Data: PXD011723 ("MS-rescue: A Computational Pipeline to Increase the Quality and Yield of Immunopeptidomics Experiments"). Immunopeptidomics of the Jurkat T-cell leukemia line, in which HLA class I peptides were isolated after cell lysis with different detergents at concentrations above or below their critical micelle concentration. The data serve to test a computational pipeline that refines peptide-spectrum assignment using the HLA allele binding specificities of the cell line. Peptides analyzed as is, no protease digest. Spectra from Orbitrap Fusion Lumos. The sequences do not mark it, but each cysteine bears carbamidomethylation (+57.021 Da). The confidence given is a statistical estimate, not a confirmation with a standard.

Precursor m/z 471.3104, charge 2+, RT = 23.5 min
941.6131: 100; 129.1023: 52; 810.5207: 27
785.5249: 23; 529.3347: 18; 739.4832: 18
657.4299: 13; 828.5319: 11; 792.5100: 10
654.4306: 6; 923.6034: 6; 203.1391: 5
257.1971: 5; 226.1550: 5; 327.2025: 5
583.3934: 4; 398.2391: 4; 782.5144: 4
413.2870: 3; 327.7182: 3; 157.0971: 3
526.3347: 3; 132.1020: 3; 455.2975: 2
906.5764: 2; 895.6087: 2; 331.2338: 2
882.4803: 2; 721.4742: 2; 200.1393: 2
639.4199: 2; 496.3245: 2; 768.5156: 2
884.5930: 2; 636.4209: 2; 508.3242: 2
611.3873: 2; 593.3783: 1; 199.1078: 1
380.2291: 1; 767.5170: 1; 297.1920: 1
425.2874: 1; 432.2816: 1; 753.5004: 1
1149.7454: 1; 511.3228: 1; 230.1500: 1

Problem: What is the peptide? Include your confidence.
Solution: GVKKPTKAL [0.99]

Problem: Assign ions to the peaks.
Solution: a2+ (129.1023), y1+ (132.1020), b2+ (157.0971), int(PT) (199.1078), int(KA) (200.1393), y2+ (203.1391), int(KP) (226.1550), int(TK) (230.1500), a3+ (257.1971), b6-H2O++ (297.1920), int(KPT) (327.2025), y3+ (331.2338), int(PTKA) (398.2391), b4+ (413.2870), y4+ (432.2816), int(KKPT) (455.2975), y5-H2O+ (511.3228), y5+ (529.3347), a6+ (583.3934), b6-H2O+ (593.3783), b6+ (611.3873), y6-H2O+ (639.4199), y6+ (657.4299), b7-H2O+ (721.4742), b7+ (739.4832), y7-H2O+ (767.5170), y7+ (785.5249), b8-H2O+ (792.5100), b8+ (810.5207), y8+ (884.5930), precursor+ (941.6131)

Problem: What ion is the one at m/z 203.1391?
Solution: That's y2+ at m/z 203.1391, in other words the last 2 residues (AL), charge 1+.

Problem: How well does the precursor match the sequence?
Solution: The m/z calculates to 471.3108, so the error is -0.7 ppm.

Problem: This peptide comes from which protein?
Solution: Branched-chain-amino-acid aminotransferase, cytosolic (BCAT1, P54687), residues 174 to 182.

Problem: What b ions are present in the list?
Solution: b2, b4, b6, b7 and b8.